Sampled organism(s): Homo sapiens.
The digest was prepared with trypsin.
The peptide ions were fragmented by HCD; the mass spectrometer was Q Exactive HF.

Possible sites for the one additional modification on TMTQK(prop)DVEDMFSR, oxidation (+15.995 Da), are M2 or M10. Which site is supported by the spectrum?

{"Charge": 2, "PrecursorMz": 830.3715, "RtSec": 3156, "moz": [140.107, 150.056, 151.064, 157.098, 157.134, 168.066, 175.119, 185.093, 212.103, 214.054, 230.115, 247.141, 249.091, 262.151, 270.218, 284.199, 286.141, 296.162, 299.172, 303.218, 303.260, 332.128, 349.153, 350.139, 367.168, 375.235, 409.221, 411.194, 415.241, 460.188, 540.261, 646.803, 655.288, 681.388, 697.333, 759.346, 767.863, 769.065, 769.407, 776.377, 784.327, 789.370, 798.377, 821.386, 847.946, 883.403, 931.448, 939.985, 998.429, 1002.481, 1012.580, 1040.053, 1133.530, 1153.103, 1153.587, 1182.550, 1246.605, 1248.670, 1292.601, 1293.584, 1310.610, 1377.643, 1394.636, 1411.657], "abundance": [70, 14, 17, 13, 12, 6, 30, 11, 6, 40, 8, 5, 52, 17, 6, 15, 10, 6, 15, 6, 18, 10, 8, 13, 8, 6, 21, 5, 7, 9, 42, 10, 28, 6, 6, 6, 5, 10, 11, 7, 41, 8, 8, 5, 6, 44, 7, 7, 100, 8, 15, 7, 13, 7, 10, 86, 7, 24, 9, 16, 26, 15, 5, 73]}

Fits M2, not M10: y8 at 998.429, y9 at 1182.550 and y11 at 1411.657. The modification is placed on M2, which gives TM(ox)TQK(prop)DVEDMFSR.

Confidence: highly likely
Matched peaks: 175.12 (y1), 262.15 (y2), 409.22 (y3), 540.26 (y4), 655.29 (y5), 784.33 (y6), 883.40 (y7), 998.43 (y8), 1182.55 (y9), 1310.61 (y10), 1411.66 (y11), 249.09 (b2), 350.14 (b3), 1292.60 (y10-H2O), 1293.58 (y10-NH3), 646.80 (y10-H2O++), 1394.64 (y11-NH3), 697.33 (y11-H2O++), 185.09 (b2-CH4SO), 286.14 (b3-CH4SO), 332.13 (b3-H2O), 460.19 (b4-H2O), 798.38 (precursor-CH4SO++), 212.10 (internal TQ-H2O), 230.12 (internal TQ)